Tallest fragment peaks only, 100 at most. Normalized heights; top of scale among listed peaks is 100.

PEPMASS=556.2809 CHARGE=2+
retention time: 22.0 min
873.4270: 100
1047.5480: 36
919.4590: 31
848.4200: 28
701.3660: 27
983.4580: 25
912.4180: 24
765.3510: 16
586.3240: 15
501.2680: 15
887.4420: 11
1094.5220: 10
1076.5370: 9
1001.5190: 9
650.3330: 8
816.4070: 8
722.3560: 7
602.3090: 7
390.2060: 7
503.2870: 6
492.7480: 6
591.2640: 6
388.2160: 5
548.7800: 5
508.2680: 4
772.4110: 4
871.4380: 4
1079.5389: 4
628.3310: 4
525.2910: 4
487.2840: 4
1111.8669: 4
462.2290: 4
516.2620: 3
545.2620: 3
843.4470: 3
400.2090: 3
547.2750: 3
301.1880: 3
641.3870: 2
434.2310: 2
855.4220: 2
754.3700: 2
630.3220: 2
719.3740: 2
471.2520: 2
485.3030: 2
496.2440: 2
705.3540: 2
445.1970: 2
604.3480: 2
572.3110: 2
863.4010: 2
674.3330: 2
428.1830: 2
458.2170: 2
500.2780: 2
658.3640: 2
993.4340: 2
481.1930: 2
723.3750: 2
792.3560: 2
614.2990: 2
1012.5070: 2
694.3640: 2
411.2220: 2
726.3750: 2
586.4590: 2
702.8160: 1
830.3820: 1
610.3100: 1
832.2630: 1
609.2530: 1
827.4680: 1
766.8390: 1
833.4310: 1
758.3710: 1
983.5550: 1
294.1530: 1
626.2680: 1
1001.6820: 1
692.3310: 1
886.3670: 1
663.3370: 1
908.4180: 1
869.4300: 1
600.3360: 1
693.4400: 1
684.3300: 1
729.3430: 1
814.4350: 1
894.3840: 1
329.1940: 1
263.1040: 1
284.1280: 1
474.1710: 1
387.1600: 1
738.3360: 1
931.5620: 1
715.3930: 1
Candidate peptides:
1. KAFDM[Oxidation]ISQR | very strong
Modified residues: oxidation on M5
Theoretical neutral mass: 1110.5492 Da
Mass error: -1.7 ppm
Explained intensity: 33%
Bonds covered: 6 of 8
Protein's organism: Homo sapiens
Measured neutral mass: 1110.547 Da
Ion assignments: 390.2060 [y3], 503.2870 [y4], 650.3330 [y5], 765.3510 [y6], 912.4180 [y7], 983.4580 [y8], 462.2290 [b4], 722.3560 [b6], 586.3240 [y5-CH4SO], 848.4200 [y7-CH4SO], 919.4590 [y8-CH4SO], 329.1940 [b3-H2O], 445.1970 [b4-NH3], 591.2640 [b5-H2O], 792.3560 [b7-NH3], 547.2750 [p-H2O 2+]

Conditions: This sample is of Homo sapiens origin. The sample: material: esophageal biopsy. Cleavage enzyme: trypsin. The instrument in this experiment was timsTOF Pro 2.